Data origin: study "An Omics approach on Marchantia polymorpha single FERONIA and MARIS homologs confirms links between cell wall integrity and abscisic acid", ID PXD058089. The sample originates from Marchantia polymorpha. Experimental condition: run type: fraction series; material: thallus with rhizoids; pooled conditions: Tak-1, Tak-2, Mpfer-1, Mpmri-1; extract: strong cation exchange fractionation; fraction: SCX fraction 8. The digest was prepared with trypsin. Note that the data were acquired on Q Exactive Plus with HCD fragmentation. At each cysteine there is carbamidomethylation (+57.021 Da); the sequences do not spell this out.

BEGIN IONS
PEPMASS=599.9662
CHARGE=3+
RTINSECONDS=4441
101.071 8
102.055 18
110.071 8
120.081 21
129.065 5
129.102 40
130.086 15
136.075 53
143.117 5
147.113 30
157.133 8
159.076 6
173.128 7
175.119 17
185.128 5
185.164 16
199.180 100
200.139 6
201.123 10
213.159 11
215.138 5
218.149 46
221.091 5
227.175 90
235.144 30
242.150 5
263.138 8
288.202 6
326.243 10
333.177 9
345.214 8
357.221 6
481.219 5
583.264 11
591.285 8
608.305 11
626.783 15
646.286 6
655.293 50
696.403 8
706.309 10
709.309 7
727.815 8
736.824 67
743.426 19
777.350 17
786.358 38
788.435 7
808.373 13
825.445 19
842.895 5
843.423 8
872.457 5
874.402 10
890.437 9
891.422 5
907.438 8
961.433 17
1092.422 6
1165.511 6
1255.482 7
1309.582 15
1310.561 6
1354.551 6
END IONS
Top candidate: ILVYGSGFSHEFQDAK, probability 0.99
Elemental formula: C83H120N20O25
Theoretical neutral mass: 1796.8733 Da
Precursor error: +1.9 ppm
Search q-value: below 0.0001
Observed mass: 1796.877 Da
Order not fixed by the main ion series: G7-F8, H10-E11, F12-Q13
Identified fragments:
147.113 y1
218.149 y2
333.177 y3
608.305 y5
874.402 y7
961.433 y8
481.219 y8 2+
583.264 y10 2+
626.783 y11 2+
1309.582 y12
655.293 y12 2+
736.824 y13 2+
786.358 y14 2+
842.895 y15 2+
227.175 b2
326.243 b3
129.102 y1-H2O
130.086 y1-NH3
200.139 y2-H2O
201.123 y2-NH3
646.286 y12-H2O 2+
727.815 y13-H2O 2+
777.350 y14-H2O 2+
199.180 a2
185.164 int LV-CO
213.159 int LV
221.091 int YG
235.144 int VY-CO
263.138 int VY
101.071 Imm-Q
102.055 Imm-E
110.071 Imm-H
120.081 Imm-F
136.075 Imm-Y